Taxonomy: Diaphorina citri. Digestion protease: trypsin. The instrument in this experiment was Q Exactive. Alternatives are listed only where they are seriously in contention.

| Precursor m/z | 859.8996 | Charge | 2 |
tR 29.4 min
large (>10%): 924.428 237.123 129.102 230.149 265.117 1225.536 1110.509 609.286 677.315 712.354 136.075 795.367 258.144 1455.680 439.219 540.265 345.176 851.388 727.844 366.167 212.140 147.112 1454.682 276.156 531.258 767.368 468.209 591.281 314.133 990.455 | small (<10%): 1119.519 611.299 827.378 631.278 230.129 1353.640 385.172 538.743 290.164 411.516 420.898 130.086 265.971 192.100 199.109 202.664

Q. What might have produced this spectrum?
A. TYTKDWPDTATYEK
Match confidence: 99%

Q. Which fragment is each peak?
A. 924.428 y8, 237.123 a2, 129.102 y1-18, 230.149 int TK, 265.117 b2, 1225.536 y10, 1110.509 y9, 609.286 b5, 677.315 y11^2+, 712.354 y6, 136.075 Y immonium, 795.367 b6, 258.144 y2-18, 1455.680 y12 13C, 439.219 y3, 540.265 y4, 345.176 int TKD, 851.388 precursor-17^2+, 727.844 y12^2+, 366.167 b3, 212.140 int TK-18, 147.112 y1, 1454.682 y12, 276.156 y2, 531.258 int TKDW, 767.368 a6, 591.281 b5-18, 314.133 int PDT, 611.299 y5, 827.378 y7, 1353.640 y11, 385.172 int PDTA, 130.086 y1-17

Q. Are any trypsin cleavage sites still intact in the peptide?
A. 1, C-terminal to K4.

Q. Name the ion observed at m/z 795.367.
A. Peak at m/z 795.367, assigned b6: the first 6 residues (TYTKDW), charge 1+.